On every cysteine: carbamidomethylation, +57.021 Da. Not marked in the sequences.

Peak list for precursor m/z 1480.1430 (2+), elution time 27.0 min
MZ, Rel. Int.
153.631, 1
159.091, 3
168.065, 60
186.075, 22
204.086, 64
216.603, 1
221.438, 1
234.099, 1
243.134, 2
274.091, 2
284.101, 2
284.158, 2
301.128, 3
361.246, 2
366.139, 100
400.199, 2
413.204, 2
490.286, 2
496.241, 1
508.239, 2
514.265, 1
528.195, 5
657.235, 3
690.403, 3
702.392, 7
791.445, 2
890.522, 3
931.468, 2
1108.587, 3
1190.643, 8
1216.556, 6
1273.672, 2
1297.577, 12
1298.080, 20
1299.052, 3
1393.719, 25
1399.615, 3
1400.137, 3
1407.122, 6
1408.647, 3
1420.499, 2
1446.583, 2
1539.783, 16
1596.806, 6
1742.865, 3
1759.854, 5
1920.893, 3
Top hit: WN(HexNAc4Hex5Fuc1)VTSLETLK
How sure: 90%
Modified residues: an N-glycan of composition HexNAc4Hex5Fuc1 on N2; Molecular formula: C122H199N17O66; Monoisotopic mass: 2958.2738 Da; Matched intensity: 78%; Cleavages seen: 6 of 9; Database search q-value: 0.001; Protein: Mesothelin (MSLN, Q13421); Protein positions: 387-396; Protein's organism: Homo sapiens; Measured neutral mass: 2958.271 Da
Interpreted peaks:
361.246,y3
490.286,y4
690.403,y6
791.445,y7
890.522,y8
301.128,b2
400.199,b3
931.468,b8
284.101,b2-NH3
168.065,ox HexNAc-2H2O
186.075,ox HexNAc-H2O
204.086,ox HexNAc
366.139,ox HexHexNAc
528.195,ox Hex2HexNAc
1190.643,Y0
1393.719,Y1
1539.783,Y1+Fuc
1596.806,Y2
1742.865,Y2+Fuc
1920.893,Y4
243.134,internal LE
159.091,W immonium

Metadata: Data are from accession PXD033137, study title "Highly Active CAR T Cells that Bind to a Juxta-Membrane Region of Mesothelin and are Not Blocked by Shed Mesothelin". Sampled organism(s): Homo sapiens. The study maps the protease cleavage sites that release shed mesothelin (MSLN) from cells, to support an antibody and CAR T cells that bind the juxta-membrane region. Shed MSLN was immunoaffinity-purified from patient ascites, fractionated and trypsin-digested to identify its C-terminal ends by LC-MS. Experimental condition: material: ascites; extract: anti-MSLN affinity-purified shed MSLN, trypsin digest; fraction: fraction 4. Digestion of the proteins employed trypsin. Mass spectrometer: Orbitrap Fusion.